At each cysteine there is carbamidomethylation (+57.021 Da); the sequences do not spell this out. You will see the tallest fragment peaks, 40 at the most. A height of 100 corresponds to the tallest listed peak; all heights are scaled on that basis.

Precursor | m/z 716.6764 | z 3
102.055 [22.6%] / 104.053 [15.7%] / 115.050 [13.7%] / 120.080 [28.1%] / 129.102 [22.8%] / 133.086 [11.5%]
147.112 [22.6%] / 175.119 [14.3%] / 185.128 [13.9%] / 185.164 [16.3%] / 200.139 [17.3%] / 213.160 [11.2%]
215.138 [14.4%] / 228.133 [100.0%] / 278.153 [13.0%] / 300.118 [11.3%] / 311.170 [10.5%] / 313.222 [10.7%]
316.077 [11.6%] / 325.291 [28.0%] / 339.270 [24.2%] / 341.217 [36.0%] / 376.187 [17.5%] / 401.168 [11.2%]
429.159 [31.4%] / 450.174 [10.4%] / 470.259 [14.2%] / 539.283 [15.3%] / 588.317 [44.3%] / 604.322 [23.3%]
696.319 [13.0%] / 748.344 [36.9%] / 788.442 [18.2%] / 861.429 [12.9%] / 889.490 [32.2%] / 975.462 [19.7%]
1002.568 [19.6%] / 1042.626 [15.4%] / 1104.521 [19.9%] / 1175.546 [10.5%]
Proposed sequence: [+43.0058]-ALLESMVDAAENLCPNVMK
Match confidence: 0.99
Elemental formula: C89H150N24O31S3
Theoretical neutral mass: 2147.0061 Da
Precursor mass error: +0.6 ppm
Matched intensity: 55%
Protein match: F-actin-uncapping protein LRRC16A (CARMIL1, Q5VZK9)
Neutral mass: 2147.007 Da
Stretches of unproven order: S5-A9, P15-V17
Fragment matches:
102.055 imm. E
104.053 imm. M
115.050 b1+
129.102 y1-H2O+
147.112 y1+
200.139 a2+
228.133 b2+
278.153 y2+
311.170 PNV internal
313.222 a3+
341.217 b3+
470.259 b4+
539.283 b5-H2O+
588.317 y5+
748.344 y6+
861.429 y7+
975.462 y8+
1104.521 y9+
1175.546 y10+

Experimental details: This one is from Homo sapiens. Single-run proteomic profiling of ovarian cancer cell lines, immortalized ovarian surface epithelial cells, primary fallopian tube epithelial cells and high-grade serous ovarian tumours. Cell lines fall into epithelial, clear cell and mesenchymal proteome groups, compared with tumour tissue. Recorded for this sample: material: primary fallopian tube epithelial cells. The proteins underwent trypsin digestion. Tandem mass spectra were obtained by HCD.